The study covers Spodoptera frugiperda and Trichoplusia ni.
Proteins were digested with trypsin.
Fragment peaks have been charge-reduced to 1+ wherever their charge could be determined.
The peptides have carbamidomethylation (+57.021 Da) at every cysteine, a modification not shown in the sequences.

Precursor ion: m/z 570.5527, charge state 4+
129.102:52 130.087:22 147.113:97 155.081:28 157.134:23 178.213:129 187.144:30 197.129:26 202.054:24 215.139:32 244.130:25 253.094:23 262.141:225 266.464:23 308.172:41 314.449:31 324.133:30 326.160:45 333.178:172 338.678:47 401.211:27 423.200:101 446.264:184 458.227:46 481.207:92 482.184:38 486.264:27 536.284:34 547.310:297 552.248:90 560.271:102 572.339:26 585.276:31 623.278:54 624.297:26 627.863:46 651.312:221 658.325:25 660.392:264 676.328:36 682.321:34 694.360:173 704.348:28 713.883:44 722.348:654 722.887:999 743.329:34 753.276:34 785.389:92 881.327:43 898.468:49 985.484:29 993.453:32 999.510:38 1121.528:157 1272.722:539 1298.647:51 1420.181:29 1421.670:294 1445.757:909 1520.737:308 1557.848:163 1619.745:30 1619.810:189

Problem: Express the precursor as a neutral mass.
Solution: 2278.182 Da; that is (m/z − 1.00728) times 4.

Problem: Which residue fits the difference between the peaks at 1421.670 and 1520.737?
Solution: The observed gap, 99.067, agrees with the residue mass of valine (V), 99.068.

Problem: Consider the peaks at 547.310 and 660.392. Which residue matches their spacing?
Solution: gap=113.082; residue=leucine or isoleucine (L/I); residue mass=113.084

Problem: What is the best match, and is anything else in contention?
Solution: VAHDLDAIGDEREVVLTLADK
Estimated confidence: 99%

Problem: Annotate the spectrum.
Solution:
- y1 +K, 147.113
- y2 +D, 262.141
- y3 +A, 333.178
- y4 +L, 446.264
- y5 +T, 547.310
- y6 +L, 660.392
- y10 2+, 572.339
- y11 +E, 1272.722
- y13 2+ +GD, 722.887
- y14 +I, 1557.848
- b3 +VAH, 308.172
- b4 +D, 423.200
- b5 +L, 536.284
- b6 +D, 651.312
- b6 2+, 326.160
- b7 +A, 722.348
- b13, 1421.670
- b14 +V, 1520.737
- b15 +V, 1619.810
- y1-H2O, 129.102
- y1-NH3, 130.087
- y2-H2O, 244.130
- y11-H2O 2+, 627.863
- y13-H2O 2+, 713.883
- internal LT-CO, 187.144
- internal LT-H2O, 197.129
- internal LT, 215.139
- internal HD, 253.094
- internal AHD, 324.133
- internal HDLD, 481.207

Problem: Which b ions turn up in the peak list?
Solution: b3, b4, b5, b6, b7, b13, b14 and b15.

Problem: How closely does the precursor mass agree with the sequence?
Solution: The theoretical value, m/z 570.5524, yields a relative error of +0.5 ppm.